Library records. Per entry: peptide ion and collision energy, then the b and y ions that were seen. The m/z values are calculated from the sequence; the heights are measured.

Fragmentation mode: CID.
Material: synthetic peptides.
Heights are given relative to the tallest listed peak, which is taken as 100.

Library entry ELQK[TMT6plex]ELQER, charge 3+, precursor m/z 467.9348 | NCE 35
```text
175.119;11 "y1"
216.614;3 "y3++"
243.134;5 "b2"
273.156;10 "y4++"
304.162;16 "y2"
337.677;5 "y5++"
364.729;6 "b4++"
371.193;8 "b3"
429.250;17 "b5++"
432.220;100 "y3"
485.792;11 "b6++"
516.306;71 "y6++"
545.304;57 "y4"
549.821;5 "b7++"
580.335;46 "y7++"
614.343;14 "b8++"
636.877;3 "y8++"
674.347;30 "y5"
```

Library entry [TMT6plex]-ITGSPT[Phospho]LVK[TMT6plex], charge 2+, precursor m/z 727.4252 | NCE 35
```text
343.254;19 "b1"
376.276;48 "y1"
385.225;2 "y4++"
433.751;1 "y5++"
444.302;8 "b2"
475.344;23 "y2"
501.323;8 "b3"
556.302;3 "y8++"
588.355;100 "b4"
685.408;17 "b5"
769.442;28 "y4"
866.495;16 "y5"
953.527;3 "y6"
979.506;5 "b7"
1010.548;4 "y7"
1078.575;25 "b8"
1111.596;13 "y8"
```

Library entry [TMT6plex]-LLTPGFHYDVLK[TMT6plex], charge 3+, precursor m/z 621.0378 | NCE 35
```text
343.254;4 "b1"
376.276;37 "y1"
456.338;6 "b2"
489.360;82 "y2"
498.297;62 "b7++"
502.292;16 "y6++"
557.386;28 "b3"
575.827;2 "y7++"
579.829;19 "b8++"
588.428;42 "y3"
637.343;84 "b9++"
652.864;8 "y9++"
686.877;49 "b10++"
703.455;100 "y4"
711.460;20 "b5"
743.419;13 "b11++"
759.930;3 "y11++"
858.529;92 "b6"
866.518;78 "y5"
995.588;4 "b7"
1003.577;4 "y6"
```

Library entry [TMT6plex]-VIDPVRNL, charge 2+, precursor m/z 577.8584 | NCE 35
```text
329.239;3 "b1"
442.323;2 "b2"
455.290;4 "b6++"
512.311;5 "b7++"
557.350;100 "b3"
598.367;94 "y5"
753.471;2 "b5"
826.478;3 "y7"
```